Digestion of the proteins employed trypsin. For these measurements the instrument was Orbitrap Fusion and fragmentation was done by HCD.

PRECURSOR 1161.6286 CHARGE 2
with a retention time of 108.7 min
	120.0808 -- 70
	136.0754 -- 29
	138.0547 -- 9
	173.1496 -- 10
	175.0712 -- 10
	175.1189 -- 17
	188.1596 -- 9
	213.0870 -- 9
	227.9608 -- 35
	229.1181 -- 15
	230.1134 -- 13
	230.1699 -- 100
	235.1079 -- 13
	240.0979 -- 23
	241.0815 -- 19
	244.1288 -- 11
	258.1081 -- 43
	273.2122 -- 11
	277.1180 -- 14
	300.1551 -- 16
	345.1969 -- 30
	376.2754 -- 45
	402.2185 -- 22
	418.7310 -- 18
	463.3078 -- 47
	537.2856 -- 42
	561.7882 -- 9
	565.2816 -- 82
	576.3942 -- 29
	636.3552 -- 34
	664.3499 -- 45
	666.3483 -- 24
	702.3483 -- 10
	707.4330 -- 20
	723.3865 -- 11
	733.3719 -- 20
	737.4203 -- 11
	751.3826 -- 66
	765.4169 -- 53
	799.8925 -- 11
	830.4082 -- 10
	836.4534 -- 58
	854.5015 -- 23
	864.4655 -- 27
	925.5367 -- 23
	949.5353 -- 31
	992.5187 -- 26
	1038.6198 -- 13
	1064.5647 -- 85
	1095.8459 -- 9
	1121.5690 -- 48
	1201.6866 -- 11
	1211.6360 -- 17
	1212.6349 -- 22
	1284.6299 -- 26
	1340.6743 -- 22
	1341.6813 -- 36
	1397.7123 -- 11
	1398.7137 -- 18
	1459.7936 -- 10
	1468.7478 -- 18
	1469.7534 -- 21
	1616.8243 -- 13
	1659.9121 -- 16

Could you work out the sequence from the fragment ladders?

The precursor has m/z 1161.6286 and charge 2+, which gives a neutral mass of 2321.243 Da.

The y series goes from the C-terminus, and its starting value is water plus a proton (19.018):
y1 376.2754: +357.2576 = K(+229.16)
y2 463.3078: +87.0324 = S
y3 576.3942: +113.0864 = L/I
y4 707.4330: +131.0388 = M
y5 854.5015: +147.0685 = F
y6 925.5367: +71.0352 = A
y7 1038.6198: +113.0831 = L/I
y8 1201.6866: +163.0668 = Y
Last y -> MH+ (whole peptide): 1120.56 = an unresolved gap

We read the b series from the N-terminus, starting from a proton (1.007):
b1 345.1969: +344.1896 = D with the terminal +229.16
b2 402.2185: +57.0216 = G
b3 565.2816: +163.0631 = Y
b4 664.3499: +99.0683 = V
b5 751.3826: +87.0327 = S
b6 864.4655: +113.0829 = L/I
b7 992.5187: +128.0532 = Q
b8 1121.5690: +129.0503 = E
b9 1284.6299: +163.0609 = Y
b10 1397.7123: +113.0824 = L/I
b11 1468.7478: +71.0355 = A

Match: (+229.16)-DGYVSLQEYIAFMISK(+229.16), calculated mass 2321.238 Da. The ladders do not distinguish L from I.

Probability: 0.99
Explained peaks:
- 120.08: Imm-F
- 136.08: Imm-Y
- 230.11: int. QE-CO
- 230.17: tag ion
- 240.10: int. QE-H2O
- 258.11: int. QE
- 345.20: b1
- 376.28: y1
- 402.22: b2
- 463.31: y2
- 537.29: a3
- 565.28: b3
- 576.39: y3
- 636.36: a4
- 664.35: b4
- 707.43: y4
- 723.39: a5
- 733.37: b5-H2O
- 751.38: b5
- 854.50: y5
- 864.47: b6
- 925.54: y6
- 992.52: b7
- 1038.62: y7
- 1121.57: b8
- 1201.69: y8
- 1284.63: b9
- 1397.71: b10
- 1398.71: b10 13C
- 1468.75: b11
- 1469.75: b11 13C